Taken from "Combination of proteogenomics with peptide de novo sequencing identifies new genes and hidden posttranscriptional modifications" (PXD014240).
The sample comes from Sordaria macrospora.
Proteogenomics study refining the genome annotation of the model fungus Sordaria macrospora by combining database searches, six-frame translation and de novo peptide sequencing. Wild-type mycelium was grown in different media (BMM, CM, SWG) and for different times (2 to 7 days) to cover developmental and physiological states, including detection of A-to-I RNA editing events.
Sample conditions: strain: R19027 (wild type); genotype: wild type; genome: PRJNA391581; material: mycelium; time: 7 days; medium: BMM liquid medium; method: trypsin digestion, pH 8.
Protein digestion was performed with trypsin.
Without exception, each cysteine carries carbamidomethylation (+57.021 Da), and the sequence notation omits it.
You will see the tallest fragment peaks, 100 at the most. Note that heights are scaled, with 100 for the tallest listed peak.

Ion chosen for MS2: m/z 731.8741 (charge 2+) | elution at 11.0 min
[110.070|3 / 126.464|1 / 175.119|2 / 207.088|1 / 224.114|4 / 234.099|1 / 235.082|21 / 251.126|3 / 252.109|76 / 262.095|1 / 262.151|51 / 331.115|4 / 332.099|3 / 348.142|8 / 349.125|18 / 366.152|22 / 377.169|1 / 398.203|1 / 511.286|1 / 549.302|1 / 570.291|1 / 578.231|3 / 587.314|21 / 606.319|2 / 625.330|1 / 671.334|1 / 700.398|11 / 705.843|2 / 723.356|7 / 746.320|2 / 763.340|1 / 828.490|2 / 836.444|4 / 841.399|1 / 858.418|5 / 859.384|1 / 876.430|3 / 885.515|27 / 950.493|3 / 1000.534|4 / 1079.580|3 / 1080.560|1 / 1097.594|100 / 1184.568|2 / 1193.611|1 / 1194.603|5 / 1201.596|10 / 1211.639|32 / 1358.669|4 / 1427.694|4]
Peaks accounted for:
- y_1, 175.12
- y_2, 262.15
- y_5, 587.31
- y_6, 700.40
- y_7, 828.49
- y_8, 885.52
- y_9, 1000.53
- y_10, 1097.59
- y_10^2, 549.30
- y_11, 1211.64
- y_11^2, 606.32
- b_2, 252.11
- b_3, 366.15
- b_5, 578.23
- b_8, 876.43
- b_11, 1201.60
- y_5-17, 570.29
- y_10-18, 1079.58
- y_10-17, 1080.56
- y_11-17, 1194.60
- b_2-18, 234.10
- b_2-17, 235.08
- b_3-18, 348.14
- b_3-17, 349.13
- b_7-17, 746.32
- b_8-18, 858.42
- b_11-17, 1184.57
- a_2, 224.11
- parent-17^2, 723.36
- internal PDGK, 398.20
- internal PDGKL, 511.29
- immonium H, 110.07
Assignment: NHNPDGKLPLDSR 0.99
Elemental formula: C61H99N21O21; Calculated monoisotopic mass: 1461.7324 Da; Mass error: +0.8 ppm; Organism: Sordaria macrospora; Neutral mass: 1461.734 Da